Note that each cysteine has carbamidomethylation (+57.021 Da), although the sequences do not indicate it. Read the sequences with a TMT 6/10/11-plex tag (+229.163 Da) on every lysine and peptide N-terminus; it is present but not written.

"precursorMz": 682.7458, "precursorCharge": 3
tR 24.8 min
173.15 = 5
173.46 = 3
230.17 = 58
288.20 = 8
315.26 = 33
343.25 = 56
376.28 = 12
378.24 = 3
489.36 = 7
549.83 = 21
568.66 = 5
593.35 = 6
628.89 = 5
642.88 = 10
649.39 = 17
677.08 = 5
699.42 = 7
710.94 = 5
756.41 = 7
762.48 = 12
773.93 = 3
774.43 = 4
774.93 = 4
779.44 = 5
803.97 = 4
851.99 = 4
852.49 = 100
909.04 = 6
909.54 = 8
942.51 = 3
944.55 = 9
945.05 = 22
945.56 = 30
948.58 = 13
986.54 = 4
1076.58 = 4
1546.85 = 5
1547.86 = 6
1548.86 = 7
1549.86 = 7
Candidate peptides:
* IPGEKDSVICLK, very strong, 99%
PTMs: only the fixed ones; Elemental formula: C83[13C]12H163N18[15N]3O25S; Monoisotopic mass: 2045.2163 Da; Precursor mass error: -0.4 ppm; Backbone bonds with an ion: 9 of 11; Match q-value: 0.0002; From protein: Complement decay-accelerating factor (CD55, P08174); Protein's organism: Homo sapiens
Labelled peaks: 852.49 [y11^2+] | 230.17 [cleaved tag] | 343.25 [b1] | 315.26 [a1] | 549.83 [b6^2+] | 649.39 [y3] | 948.58 [y6] | 762.48 [y4] | 376.28 [y1] | 642.88 [b8^2+] | 756.41 [internal PGEKD] | 699.42 [b9^2+] | 489.36 [y2] | 593.35 [b7^2+] | 677.08 [parent-NH3^3+] | 568.66 [y11^3+] | 710.94 [y8^2+] | 779.44 [b10^2+] | 803.97 [y10^2+]

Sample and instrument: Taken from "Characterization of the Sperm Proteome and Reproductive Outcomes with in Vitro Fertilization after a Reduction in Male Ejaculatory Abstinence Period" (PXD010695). The sample is from Homo sapiens. Conditions of this sample: material: sperm from semen; clinical group: normal. Cleaved with trypsin. Acquisition details: instrument Orbitrap Fusion, fragmentation HCD.